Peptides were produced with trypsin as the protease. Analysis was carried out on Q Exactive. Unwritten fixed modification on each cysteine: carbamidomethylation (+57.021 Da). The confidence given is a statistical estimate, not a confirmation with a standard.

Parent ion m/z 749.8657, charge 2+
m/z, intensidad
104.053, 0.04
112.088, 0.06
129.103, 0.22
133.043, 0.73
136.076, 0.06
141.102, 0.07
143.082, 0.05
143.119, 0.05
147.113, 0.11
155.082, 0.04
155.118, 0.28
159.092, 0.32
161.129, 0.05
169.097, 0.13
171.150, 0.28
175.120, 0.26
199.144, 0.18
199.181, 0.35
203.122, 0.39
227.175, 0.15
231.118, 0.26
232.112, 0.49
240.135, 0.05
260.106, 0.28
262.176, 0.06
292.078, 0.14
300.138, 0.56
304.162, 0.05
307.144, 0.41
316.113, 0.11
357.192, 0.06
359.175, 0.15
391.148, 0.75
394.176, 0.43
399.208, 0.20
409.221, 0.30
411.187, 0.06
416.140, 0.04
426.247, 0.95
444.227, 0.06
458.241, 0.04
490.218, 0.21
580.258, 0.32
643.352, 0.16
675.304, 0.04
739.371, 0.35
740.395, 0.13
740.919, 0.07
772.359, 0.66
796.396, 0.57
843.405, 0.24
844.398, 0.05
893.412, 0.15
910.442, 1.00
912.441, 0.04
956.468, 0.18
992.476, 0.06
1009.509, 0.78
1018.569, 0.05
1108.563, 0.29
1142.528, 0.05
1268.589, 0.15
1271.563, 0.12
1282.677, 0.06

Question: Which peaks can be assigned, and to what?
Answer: imm M 104.053 | imm R-NH3 112.088 | imm C(cam) 133.043 | internal GP 155.082 | internal VV-CO 171.150 | y1 175.120 | internal VV 199.144 | a2 203.122 | b2 231.118 | internal CV-CO 232.112 | internal CV 260.106 | internal MC 292.078 | internal CVV 359.175 | b3 391.148 | y4-NH3 409.221 | internal PSEP 411.187 | y4 426.247 | b4 490.218 | y7 739.371 | y8 796.396 | y9-NH3 893.412 | y9 910.442 | y10-NH3 992.476 | y10 1009.509 | y11 1108.563 | y12 1268.589

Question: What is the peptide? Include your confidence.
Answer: VMCVVNGPSEPGPR
Confidence in the match: fairly confident

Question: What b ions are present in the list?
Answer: b2, b3 and b4.

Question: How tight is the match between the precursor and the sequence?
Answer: Error +6.7 ppm vs. calculated m/z 749.8607.